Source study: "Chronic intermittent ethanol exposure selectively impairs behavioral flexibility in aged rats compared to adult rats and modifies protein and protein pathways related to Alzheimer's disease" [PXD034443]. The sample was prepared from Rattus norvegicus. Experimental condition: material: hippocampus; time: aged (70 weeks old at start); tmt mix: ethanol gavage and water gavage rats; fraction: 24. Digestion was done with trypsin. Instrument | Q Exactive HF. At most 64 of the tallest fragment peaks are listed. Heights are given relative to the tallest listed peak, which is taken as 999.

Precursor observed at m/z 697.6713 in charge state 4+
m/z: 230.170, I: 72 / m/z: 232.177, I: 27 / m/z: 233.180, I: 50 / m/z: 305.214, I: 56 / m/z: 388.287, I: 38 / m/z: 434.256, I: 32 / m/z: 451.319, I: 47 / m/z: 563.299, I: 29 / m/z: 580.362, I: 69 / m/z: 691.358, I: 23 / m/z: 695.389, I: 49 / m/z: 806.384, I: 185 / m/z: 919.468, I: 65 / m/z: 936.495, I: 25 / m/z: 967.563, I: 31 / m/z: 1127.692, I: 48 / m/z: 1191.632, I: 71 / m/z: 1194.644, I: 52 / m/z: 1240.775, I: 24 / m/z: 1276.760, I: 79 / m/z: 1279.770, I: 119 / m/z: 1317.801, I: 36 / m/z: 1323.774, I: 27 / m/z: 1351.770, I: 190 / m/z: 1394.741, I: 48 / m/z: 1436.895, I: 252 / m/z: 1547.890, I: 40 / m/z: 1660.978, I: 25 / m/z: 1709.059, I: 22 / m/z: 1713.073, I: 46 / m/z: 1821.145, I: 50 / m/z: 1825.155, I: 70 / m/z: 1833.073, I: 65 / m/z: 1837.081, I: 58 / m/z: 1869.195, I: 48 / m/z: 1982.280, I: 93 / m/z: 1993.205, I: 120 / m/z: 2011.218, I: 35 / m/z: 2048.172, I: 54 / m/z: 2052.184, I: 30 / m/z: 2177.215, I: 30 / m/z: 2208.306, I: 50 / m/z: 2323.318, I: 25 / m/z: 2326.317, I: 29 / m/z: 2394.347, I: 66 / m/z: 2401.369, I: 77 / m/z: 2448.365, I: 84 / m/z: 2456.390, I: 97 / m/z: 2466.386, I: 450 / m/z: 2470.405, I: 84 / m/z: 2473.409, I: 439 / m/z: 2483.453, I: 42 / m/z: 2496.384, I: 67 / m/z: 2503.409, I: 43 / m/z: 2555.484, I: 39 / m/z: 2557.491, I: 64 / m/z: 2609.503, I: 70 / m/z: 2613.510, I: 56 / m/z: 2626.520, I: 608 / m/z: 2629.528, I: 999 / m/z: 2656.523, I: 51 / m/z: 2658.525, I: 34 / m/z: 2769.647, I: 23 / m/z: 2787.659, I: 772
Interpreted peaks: {"y1": 451.32, "y2": 580.36, "y3": 695.39, "y4": 1127.69, "y5": 1240.78, "y7": 1436.90, "y8": 1869.20, "y9": 1982.28, "b1": 434.26, "b2": 563.30, "b3": 691.36, "b4": 806.38, "b5": 919.47, "b6": 1351.77, "b8": 1547.89, "b9": 1660.98, "b11": 2208.31, "a6": 1323.77, "precursor": 2787.66, "intact tag": 305.21}
First choice: [TMTpro]-EEQDIK[TMTpro]PVIK[TMTpro]DEK[TMTpro]
Est. probability: 0.99
Alternative assignments: n/a
PTMs: a TMTpro tag on the N-terminus, a TMTpro tag on K6, a TMTpro tag on K10 and a TMTpro tag on K13; Formula: C100[13C]28H215N21[15N]8O37; Calculated mass: 2786.6536 Da; Mass error: +0.9 ppm; Matched intensity: 31%; Bond coverage: 11 of 12; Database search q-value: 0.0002; Taxon: Rattus norvegicus; Order not shown by the fragments: P7-V8